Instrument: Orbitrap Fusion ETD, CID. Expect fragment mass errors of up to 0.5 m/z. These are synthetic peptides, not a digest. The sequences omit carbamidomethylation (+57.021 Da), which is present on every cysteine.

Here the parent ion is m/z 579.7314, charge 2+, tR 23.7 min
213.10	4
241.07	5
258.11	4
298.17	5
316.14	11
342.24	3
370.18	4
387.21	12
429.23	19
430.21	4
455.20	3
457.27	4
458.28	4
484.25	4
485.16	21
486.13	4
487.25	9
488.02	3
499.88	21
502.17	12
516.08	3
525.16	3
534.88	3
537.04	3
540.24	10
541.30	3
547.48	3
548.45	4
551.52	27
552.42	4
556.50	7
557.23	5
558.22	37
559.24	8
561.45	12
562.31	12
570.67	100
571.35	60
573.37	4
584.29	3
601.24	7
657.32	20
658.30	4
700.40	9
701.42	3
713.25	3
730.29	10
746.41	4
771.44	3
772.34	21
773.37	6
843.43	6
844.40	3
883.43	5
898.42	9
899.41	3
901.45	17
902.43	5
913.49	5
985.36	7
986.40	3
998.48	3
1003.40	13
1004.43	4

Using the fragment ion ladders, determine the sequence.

The precursor's neutral mass is 1157.448 Da, given m/z 579.7314 and charge 2+.

Starting from water plus a proton (19.018), the y series reads from the C-terminus:
y2 316.14: +297.12 = tentatively C(+57.02) + H, order unknown
y3 429.23: +113.09 = L/I
y4 558.22: +128.99 = E
y5 657.32: +99.10 = V
y6 772.34: +115.02 = D
y7 901.45: +129.11 = E
y8 998.48: +97.03 = P
From: last y ion; to: whole peptide (MH+); difference: 159.98 = C(+57.02)

Take a proton (1.007) as the start and read the b series from the N-terminus:
b2 258.11: +257.10 = tentatively A + W, or C(+57.02) + P, or E + K/Q, or R + T, order unknown
b3 387.21: +129.10 = E
b4 502.17: +114.96 = D
b5 601.24: +99.07 = V
b6 730.29: +129.05 = E
b7 843.43: +113.14 = L/I
b8 1003.40: +159.97 = C(+57.02)
Remaining mass between the last b ion and MH+ - H2O: 137.04 = H

The peptide in the match is CPEDVELCH, at 1157.448 Da by calculation. The mass differences alone cannot distinguish L from I.

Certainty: confident
Annotated peaks: 316.14 y2, 429.23 y3, 558.22 y4, 657.32 y5, 772.34 y6, 901.45 y7, 998.48 y8, 499.88 y8 2+, 258.11 b2, 387.21 b3, 502.17 b4, 601.24 b5, 730.29 b6, 843.43 b7, 1003.40 b8, 298.17 y2-H2O, 540.24 y4-H2O, 883.43 y7-H2O, 484.25 b4-H2O, 985.36 b8-H2O, 570.67 precursor-H2O 2+, 430.21 y3 isotope, 541.30 y4-H2O isotope, 559.24 y4 isotope, 658.30 y5 isotope, 773.37 y6 isotope, 844.40 b7 isotope, 902.43 y7 isotope, 986.40 b8-H2O isotope, 1004.43 b8 isotope